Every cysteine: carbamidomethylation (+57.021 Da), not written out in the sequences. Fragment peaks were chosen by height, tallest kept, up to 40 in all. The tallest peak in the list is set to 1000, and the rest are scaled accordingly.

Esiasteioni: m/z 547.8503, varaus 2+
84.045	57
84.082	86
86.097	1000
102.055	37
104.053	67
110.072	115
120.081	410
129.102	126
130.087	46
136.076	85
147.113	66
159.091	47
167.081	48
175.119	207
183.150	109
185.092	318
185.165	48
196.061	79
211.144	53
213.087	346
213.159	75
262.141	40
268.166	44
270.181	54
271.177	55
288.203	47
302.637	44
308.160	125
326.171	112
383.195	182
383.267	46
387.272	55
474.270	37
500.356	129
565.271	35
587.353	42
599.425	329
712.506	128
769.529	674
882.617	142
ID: DPLGIVLVIR
Confidence: firm
Other possibilities: n/a
Mods: none
Elemental formula: C51H91N13O13
Precursor mass error: +0.1 ppm
Intensity explained: 74%
Bonds covered: 8 of 9
Neutral mass: 1093.686 Da
Residues the ladder does not order: D1-P2
Identified fragments: 86.10 (immonium L/I), 175.12 (y1), 183.15 (int. PL-CO), 185.09 (a2), 185.17 (int. IV-CO), 211.14 (int. PL), 213.09 (b2), 213.16 (int. IV), 268.17 (int. PLG), 270.18 (int. GIV), 271.18 (y2-NH3), 288.20 (y2), 308.16 (b3-H2O), 326.17 (b3), 383.20 (b4), 383.27 (int. LGIV), 387.27 (y3), 500.36 (y4), 599.43 (y5), 712.51 (y6), 769.53 (y7), 882.62 (y8)

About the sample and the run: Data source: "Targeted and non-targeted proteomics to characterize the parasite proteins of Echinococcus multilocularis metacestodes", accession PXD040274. The biological source of the sample is Echinococcus multilocularis. Sample details: material: metacestode vesicle tissue; method: nanoLC C18, Q Exactive, data-dependent label-free. Digestion protease: trypsin. Fragmentation technique: HCD.